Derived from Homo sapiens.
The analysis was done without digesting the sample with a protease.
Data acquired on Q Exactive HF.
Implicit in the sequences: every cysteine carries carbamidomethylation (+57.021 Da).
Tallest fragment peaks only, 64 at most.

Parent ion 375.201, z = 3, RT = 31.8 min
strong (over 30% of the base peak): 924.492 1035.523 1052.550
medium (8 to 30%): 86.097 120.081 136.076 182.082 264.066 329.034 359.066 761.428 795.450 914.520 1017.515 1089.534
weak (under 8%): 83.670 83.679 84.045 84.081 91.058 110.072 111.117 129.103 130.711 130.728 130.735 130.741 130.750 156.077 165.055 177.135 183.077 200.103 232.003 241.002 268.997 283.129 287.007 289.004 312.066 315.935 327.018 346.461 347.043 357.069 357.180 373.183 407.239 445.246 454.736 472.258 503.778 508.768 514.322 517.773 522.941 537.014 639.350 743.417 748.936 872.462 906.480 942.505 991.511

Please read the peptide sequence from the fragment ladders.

The precursor ion (m/z 375.201, charge 3+) has a neutral mass of 1122.581 Da.

y series read C-terminus first; origin at water plus a proton (19.018):
y1 182.082: +163.064 = Y
y2 283.129: +101.047 = T
y? 639.350: +356.221 = a gap, not read here
y? 795.450: +156.100 = R
y? 924.492: +129.042 = E
y? 1052.550: +128.058 = Q
Taking the last y ion from MH+ leaves 71.04 = A

The b series goes from the N-terminus, and its starting value is a proton (1.007):
b2 200.103: +199.096 = a mass that would fit A + Q
b? 942.505: +742.402 = a gap, not read here
Subtracting water and the last b ion from MH+: 163.07 = Y

From these steps alone: AQER<gap 356.221>TY.

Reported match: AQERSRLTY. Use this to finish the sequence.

356.221: SRL, 356.217 by calculation
Total: 1122.578 Da calculated, 1122.581 Da from the precursor.

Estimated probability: 99%
Matched peaks: imm. E-H2O 84.05, imm. L/I 86.10, imm. Y 136.08, y1 182.08, b2-NH3 183.08, b2 200.10, y2 283.13, int. ERS 373.18, y8-H2O 2+ 517.77, y5 639.35, y6 795.45, y7-H2O 906.48, a8 914.52, y7 924.49, b8 942.51, y8-NH3 1035.52, y8 1052.55